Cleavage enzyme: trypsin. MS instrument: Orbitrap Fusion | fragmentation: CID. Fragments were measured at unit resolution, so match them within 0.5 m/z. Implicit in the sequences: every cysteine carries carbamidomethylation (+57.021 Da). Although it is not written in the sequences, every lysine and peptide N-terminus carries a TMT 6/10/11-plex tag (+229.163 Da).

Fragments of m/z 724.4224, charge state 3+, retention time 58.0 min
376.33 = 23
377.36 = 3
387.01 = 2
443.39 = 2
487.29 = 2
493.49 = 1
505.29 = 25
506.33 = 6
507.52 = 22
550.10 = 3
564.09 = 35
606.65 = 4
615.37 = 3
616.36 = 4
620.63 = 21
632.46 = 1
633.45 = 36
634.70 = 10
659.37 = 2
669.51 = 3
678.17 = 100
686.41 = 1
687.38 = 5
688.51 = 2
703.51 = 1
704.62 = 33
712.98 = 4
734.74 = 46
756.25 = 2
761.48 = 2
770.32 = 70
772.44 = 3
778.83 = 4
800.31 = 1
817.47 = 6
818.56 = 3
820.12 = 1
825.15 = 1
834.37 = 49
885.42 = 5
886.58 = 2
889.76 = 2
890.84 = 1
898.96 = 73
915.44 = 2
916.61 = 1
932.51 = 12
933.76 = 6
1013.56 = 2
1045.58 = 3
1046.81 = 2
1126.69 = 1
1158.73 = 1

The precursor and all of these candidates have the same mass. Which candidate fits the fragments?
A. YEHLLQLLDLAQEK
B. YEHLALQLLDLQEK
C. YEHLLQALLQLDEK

The answer is A.

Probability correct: 99%
Peak annotations:
b9++	678.17
b13++	898.96
b11++	770.32
b12++	834.37
b10++	734.74
y3	633.45
b7++	564.09
y2	505.29
y1	376.33
b6++	507.52
b8++	620.63
y6	932.51
y5	817.47
y2 isotope	506.33
y4-NH3	687.38
b5	885.42
y3-NH3	616.36
y7	1045.58
y1 isotope	377.36
y3-H2O	615.37
b4	772.44
y5 isotope	818.56
b5 isotope	886.58
y4-NH3 isotope	688.51